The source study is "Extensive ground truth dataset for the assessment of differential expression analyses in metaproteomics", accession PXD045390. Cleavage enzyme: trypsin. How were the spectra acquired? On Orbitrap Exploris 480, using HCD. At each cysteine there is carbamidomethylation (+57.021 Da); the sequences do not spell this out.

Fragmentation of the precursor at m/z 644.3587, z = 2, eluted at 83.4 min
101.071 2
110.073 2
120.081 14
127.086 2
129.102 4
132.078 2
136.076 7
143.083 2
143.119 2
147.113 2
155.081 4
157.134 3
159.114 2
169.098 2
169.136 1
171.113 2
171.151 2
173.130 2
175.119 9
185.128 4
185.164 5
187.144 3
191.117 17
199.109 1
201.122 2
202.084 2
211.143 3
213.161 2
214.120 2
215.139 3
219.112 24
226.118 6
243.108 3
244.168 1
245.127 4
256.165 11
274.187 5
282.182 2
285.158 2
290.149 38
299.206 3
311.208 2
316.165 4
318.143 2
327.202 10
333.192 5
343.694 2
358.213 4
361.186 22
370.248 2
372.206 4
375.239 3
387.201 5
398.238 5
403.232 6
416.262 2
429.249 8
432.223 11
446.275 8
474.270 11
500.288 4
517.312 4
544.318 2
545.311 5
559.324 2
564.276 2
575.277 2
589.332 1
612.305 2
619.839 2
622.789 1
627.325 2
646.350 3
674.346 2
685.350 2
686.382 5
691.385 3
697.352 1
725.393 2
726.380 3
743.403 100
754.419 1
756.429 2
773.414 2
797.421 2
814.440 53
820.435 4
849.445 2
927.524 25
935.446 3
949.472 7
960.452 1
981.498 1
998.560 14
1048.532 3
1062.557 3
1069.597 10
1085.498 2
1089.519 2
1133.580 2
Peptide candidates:
- AFAALAPSGVEVR (confidence 0.99)
Mods: none
Calculated monoisotopic mass: 1286.6983 Da
Bonds covered: 10 of 12
Precursor neutral mass: 1286.703 Da
Residues the ladder does not order: A1-F2, G9-V10
Assigned peaks:
| m/z | ion |
|---|---|
| 175.12 | y1 +R |
| 274.19 | y2 +V |
| 403.23 | y3 +E |
| 559.32 | y5 +GV |
| 646.35 | y6 +S |
| 743.40 | y7 +P |
| 372.21 | y7(2+) |
| 814.44 | y8 +A |
| 927.52 | y9 +L |
| 998.56 | y10 +A |
| 1069.60 | y11 +A |
| 219.11 | b2 +AF |
| 290.15 | b3 +A |
| 361.19 | b4 +A |
| 474.27 | b5 +L |
| 545.31 | b6 +A |
| 725.39 | y7-H2O |
| 726.38 | y7-NH3 |
| 797.42 | y8-NH3 |
| 191.12 | a2 |
| 333.19 | a4 |
| 446.28 | a5 |
| 517.31 | a6 |
| 143.08 | int AA |
| 157.13 | int AL-CO |
| 169.10 | int AP |
| 185.13 | int AL |
| 256.17 | int AAL |
| 282.18 | int LAP |
| 327.20 | int AALA |
| 120.08 | immonium F |
Another precursor seems to contribute: GPALEEFGQAIR, charge 2, m/z 644.33; its peaks: b2 155.08, b3 226.12, y5 544.32, y6 691.39, y7 820.44, y8 949.47, y9 1062.56